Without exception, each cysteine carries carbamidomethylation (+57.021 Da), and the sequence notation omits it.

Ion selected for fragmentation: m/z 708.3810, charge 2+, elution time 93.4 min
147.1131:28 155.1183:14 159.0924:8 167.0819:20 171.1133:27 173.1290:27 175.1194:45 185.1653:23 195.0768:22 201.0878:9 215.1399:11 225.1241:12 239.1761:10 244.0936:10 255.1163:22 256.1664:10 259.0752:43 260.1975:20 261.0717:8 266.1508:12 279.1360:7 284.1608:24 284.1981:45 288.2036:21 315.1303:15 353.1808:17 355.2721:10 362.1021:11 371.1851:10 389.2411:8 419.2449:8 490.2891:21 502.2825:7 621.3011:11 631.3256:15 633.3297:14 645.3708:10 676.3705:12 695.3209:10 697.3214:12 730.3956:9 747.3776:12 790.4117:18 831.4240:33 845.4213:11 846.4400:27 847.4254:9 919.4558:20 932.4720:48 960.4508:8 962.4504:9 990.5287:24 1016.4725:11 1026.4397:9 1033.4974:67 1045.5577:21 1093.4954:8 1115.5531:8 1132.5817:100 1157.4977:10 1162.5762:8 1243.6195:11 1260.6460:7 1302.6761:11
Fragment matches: 147.1131 (y1), 260.1975 (y2), 389.2411 (y3), 490.2891 (y4), 676.3705 (y5), 790.4117 (y6), 919.4558 (y7), 1033.4974 (y8), 1302.6761 (y11), 171.1133 (b2), 284.1981 (b3), 1016.4725 (y8-17), 159.0924 (immonium W)
Possible peptides:
* LGLVNENWTELK (high)
Modifications: none | Elemental formula: C64H102N16O20 | Theoretical neutral mass: 1414.7456 Da | Matched intensity: 25% | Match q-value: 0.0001 | Organism: Bombyx mori | Precursor neutral mass: 1414.747 Da | Residues the ladder does not order: none

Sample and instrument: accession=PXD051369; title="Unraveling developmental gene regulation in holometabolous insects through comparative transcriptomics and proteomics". The sample was prepared from Bombyx mori. Recorded for this sample: material: whole animal; time: pupa, day 3 post-pupation; stage: pupa. Peptides were produced with trypsin as the protease. Instrument: Orbitrap Exploris 480, HCD.